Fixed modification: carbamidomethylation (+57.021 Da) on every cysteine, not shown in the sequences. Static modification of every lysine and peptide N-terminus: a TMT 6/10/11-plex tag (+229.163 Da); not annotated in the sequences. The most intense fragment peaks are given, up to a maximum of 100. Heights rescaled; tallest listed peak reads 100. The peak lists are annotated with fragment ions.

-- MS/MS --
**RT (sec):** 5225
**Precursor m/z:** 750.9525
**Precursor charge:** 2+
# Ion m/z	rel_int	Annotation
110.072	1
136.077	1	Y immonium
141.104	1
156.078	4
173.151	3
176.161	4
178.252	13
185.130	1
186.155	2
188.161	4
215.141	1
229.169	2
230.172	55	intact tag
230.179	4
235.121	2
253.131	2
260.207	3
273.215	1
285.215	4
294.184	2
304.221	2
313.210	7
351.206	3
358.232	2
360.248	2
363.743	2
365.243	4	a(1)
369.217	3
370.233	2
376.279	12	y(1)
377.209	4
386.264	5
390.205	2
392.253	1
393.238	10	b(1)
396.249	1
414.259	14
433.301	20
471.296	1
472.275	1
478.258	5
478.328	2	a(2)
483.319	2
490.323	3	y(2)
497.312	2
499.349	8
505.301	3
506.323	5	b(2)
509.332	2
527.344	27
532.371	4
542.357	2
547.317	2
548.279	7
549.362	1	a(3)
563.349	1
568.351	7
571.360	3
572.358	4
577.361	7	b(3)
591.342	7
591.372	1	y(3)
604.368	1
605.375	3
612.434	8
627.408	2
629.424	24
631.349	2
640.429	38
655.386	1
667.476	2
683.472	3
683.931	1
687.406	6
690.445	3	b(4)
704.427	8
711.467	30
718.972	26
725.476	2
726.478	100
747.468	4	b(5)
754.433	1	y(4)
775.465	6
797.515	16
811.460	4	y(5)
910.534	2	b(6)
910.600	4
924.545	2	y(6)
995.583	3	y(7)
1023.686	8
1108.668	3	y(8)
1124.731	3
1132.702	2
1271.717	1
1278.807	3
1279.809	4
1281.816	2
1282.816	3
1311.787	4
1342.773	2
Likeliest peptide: YIALGYTNK (confidence 90%)
Modifications: only the fixed ones; Precursor mass error: +10.0 ppm; Cleavages seen: 8 of 8; Order not shown by the fragments: none

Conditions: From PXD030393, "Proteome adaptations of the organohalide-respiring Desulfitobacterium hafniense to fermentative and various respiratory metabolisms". The sample originates from Desulfitobacterium hafniense DCB-2. Recorded for this sample: strain: DCB-2; material: cells; extract: OFF-Gel peptide fraction; fraction: 12. Digestion of the proteins employed trypsin. Spectra were acquired by HCD fragmentation; the instrument was Orbitrap Fusion Lumos.